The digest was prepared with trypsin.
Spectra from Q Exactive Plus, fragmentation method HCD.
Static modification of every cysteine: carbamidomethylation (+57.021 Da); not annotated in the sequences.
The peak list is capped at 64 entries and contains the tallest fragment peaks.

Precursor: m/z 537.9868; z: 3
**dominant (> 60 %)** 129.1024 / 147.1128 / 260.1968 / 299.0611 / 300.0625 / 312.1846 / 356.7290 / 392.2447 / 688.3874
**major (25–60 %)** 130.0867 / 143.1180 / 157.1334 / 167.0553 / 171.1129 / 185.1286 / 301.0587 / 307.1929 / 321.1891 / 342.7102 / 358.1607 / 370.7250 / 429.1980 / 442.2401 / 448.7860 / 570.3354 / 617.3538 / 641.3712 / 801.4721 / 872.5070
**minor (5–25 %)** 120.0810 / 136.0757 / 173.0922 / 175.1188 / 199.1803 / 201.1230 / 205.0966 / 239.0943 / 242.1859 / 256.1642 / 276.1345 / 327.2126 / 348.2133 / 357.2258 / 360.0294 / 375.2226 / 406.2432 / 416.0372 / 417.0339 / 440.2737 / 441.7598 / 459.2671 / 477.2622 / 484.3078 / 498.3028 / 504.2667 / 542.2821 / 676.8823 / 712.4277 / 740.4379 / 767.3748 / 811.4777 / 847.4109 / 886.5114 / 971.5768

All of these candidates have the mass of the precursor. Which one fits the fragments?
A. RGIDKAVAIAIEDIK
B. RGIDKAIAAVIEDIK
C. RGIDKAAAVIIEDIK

A. Count the b and y ions that match: 20 for A, 13 for B and 14 for C.

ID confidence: 0.99
Labelled peaks: 147.1128 = y1; 260.1968 = y2; 375.2226 = y3; 504.2667 = y4; 617.3538 = y5; 688.3874 = y6; 801.4721 = y7; 872.5070 = y8; 971.5768 = y9; 327.2126 = b3; 442.2401 = b4; 570.3354 = b5; 641.3712 = b6; 321.1891 = b6 2+; 740.4379 = b7; 370.7250 = b7 2+; 811.4777 = b8; 406.2432 = b8 2+; 498.3028 = b10 2+; 676.8823 = b13 2+; 129.1024 = y1-H2O; 130.0867 = y1-NH3; 242.1859 = y2-H2O; 312.1846 = b6-H2O 2+; 143.1180 = int(GI-CO); 157.1334 = int(AI-CO); 171.1129 = int(GI); 185.1286 = int(AI); 256.1642 = int(AIA); 358.1607 = int(IED); 429.1980 = int(AIED)